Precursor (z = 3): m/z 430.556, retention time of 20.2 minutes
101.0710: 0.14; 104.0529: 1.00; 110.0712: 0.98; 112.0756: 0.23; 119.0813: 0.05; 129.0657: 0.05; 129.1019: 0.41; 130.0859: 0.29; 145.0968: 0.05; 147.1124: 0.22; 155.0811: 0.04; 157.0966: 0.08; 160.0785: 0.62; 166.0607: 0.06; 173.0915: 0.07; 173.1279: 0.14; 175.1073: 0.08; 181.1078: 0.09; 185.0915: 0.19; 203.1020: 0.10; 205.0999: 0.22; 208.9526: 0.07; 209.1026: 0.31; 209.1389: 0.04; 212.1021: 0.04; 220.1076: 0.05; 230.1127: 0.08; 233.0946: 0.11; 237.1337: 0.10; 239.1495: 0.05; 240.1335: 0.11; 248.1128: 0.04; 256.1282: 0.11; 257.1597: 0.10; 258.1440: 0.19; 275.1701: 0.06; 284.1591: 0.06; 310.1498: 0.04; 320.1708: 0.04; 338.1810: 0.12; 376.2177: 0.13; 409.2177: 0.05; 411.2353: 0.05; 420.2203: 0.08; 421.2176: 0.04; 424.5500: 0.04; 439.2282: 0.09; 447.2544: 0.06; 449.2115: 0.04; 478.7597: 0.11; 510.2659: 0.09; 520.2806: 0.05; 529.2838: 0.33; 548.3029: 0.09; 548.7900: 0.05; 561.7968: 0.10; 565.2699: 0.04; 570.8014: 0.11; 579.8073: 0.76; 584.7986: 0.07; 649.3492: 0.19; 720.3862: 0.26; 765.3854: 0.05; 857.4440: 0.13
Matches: {"MTTVHATTATQK": "high, 99%"}
Formula: C53H92N16O19S; Calculated mass: 1288.6445 Da; Cleavages seen: 11 of 11; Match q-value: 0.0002
Ion assignments: 104.05 is Imm-M, 110.07 is Imm-H, 579.81 is y11 2+, 129.10 is y1-H2O, 529.28 is y10 2+, 209.10 is internal HA, 130.09 is y1-NH3, 720.39 is y7, 205.10 is a2, 147.11 is y1, 258.14 is y2-NH3, 185.09 is internal TT-H2O, 649.35 is y6, 101.07 is Imm-Q, 376.22 is y3, 857.44 is y8, 338.18 is internal TVH, 233.09 is b2, 570.80 is y11-H2O 2+, 478.76 is y9 2+, 237.13 is internal VH, 257.16 is y2-H2O, 203.10 is internal TT, 548.30 is y5, 181.11 is internal HA-CO, 439.23 is internal TTVH, 420.22 is y8-H2O 2+, 175.11 is internal TT-CO, 230.11 is internal TQ, 173.09 is internal AT, 447.25 is y4, 275.17 is y2, 409.22 is internal TVHA, 520.28 is y10-H2O 2+, 145.10 is internal AT-CO, 310.15 is internal HAT, 424.55 is prec-H2O 3+, 209.14 is internal VH-CO, 155.08 is internal AT-H2O, 212.10 is internal TQ-H2O, 320.17 is internal TVH-H2O

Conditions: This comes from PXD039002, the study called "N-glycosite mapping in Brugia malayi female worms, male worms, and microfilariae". Species: Brugia malayi. The study maps N-linked glycosylation sites across the proteome of the filarial parasite Brugia malayi at three host stages: adult female worms, adult male worms and microfilariae. Tryptic peptides were deglycosylated with PNGase F in 18O water, either without enrichment (total) or after Fbs1-GYR enrichment of N-glycopeptides. Each stage sample was a pooled lysate analysed in technical triplicate. Protease: trypsin. Recorded with HCD fragmentation (instrument: Q Exactive).